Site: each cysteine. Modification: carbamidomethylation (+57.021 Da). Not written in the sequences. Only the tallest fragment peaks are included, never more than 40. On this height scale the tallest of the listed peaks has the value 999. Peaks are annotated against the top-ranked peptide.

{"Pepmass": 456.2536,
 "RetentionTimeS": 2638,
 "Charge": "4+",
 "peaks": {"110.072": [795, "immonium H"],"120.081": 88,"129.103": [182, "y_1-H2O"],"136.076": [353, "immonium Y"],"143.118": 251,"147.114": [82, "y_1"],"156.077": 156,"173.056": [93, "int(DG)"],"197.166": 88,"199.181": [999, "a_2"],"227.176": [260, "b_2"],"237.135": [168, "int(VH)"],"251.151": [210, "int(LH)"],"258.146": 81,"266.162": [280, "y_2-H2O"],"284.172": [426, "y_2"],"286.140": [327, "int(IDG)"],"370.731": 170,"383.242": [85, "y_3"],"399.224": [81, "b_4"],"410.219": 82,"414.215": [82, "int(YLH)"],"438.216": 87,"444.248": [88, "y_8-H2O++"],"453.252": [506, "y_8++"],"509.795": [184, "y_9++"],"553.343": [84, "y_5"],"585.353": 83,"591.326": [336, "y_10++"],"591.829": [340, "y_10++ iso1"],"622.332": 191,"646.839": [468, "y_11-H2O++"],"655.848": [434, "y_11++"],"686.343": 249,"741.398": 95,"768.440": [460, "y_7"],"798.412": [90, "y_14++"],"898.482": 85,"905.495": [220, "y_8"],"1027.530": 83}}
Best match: LIDGLEYLHSQGIVHK
Estimated confidence: secure, 99%
Chemical formula: C83H132N22O24 | Error: +3.7 ppm | Protein match: Serine/threonine-protein kinase STK11 (STK11, Q15831) | Residues: 160-175 | Observed mass: 1820.985 Da | Residues whose order the peaks leave open: D3-G4, S10-Q11, G12-I13

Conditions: Species sampled: Homo sapiens. Fragmentation used: HCD.